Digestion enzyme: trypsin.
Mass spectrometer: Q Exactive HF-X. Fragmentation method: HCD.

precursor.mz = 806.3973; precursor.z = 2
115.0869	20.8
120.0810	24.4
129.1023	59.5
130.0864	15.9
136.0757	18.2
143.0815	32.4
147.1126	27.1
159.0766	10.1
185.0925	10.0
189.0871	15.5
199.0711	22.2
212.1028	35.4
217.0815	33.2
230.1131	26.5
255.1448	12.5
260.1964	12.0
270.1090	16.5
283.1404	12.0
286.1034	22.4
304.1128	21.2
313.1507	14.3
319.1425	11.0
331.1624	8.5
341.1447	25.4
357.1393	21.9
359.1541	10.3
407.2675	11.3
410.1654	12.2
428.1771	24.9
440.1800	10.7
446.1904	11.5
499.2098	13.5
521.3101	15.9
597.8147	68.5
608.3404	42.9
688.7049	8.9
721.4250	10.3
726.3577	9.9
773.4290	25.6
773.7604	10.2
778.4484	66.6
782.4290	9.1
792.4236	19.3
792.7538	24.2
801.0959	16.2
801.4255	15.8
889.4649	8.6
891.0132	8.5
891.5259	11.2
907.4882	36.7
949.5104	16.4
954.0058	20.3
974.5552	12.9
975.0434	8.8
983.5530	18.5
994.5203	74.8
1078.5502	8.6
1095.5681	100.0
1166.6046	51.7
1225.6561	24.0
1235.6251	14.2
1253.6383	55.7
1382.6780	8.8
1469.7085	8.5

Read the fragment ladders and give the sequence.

Precursor m/z 806.3973, charge 2+, neutral mass 1610.780 Da.

For the y series, read from the C-terminus and start from water plus a proton (19.018):
y1 147.1126: +128.0948 = K
y2 260.1964: +113.0838 = L/I
y3 407.2675: +147.0711 = F
y4 521.3101: +114.0426 = N
y5 608.3404: +87.0303 = S
y6 721.4250: +113.0846 = L/I
y7 778.4484: +57.0234 = G
y8 907.4882: +129.0398 = E
y9 994.5203: +87.0321 = S
y10 1095.5681: +101.0478 = T
y11 1166.6046: +71.0365 = A
y12 1253.6383: +87.0337 = S
y13 1382.6780: +129.0397 = E
y14 1469.7085: +87.0305 = S
From the last y ion to the intact peptide (MH+): 142.08 = maybe A + A

b fragments, read from the N-terminus, starting with one proton (1.007):
b2 143.0815: +142.0742 = maybe A + A
b3 230.1131: +87.0316 = S
b4 359.1541: +129.0410 = E
b5 446.1904: +87.0363 = S

Combined: (142.0742 Da)SESATSEGLSNFLK. These steps give only the mass of each gap. L is written for L/I.

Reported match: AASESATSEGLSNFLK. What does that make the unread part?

142.0742 Da is AA, whose residues add up to 142.074.
The peptide's calculated mass is 1610.779 Da.

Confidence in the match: 99%
Assignments: 147.1126 (y1) | 260.1964 (y2) | 407.2675 (y3) | 521.3101 (y4) | 608.3404 (y5) | 721.4250 (y6) | 778.4484 (y7) | 907.4882 (y8) | 994.5203 (y9) | 1095.5681 (y10) | 1166.6046 (y11) | 1253.6383 (y12) | 1382.6780 (y13) | 1469.7085 (y14) | 143.0815 (b2) | 230.1131 (b3) | 359.1541 (b4) | 446.1904 (b5) | 129.1023 (y1-H2O) | 130.0864 (y1-NH3) | 1078.5502 (y10-NH3) | 1235.6251 (y12-H2O) | 726.3577 (y14-H2O^2) | 212.1028 (b3-H2O) | 341.1447 (b4-H2O) | 428.1771 (b5-H2O) | 499.2098 (b6-H2O) | 115.0869 (a2) | 331.1624 (a4) | 159.0766 (internal AS) | 189.0871 (internal TS) | 199.0711 (internal SE-H2O) | 217.0815 (internal SE) | 286.1034 (internal SES-H2O) | 304.1128 (internal SES) | 120.0810 (imm. F)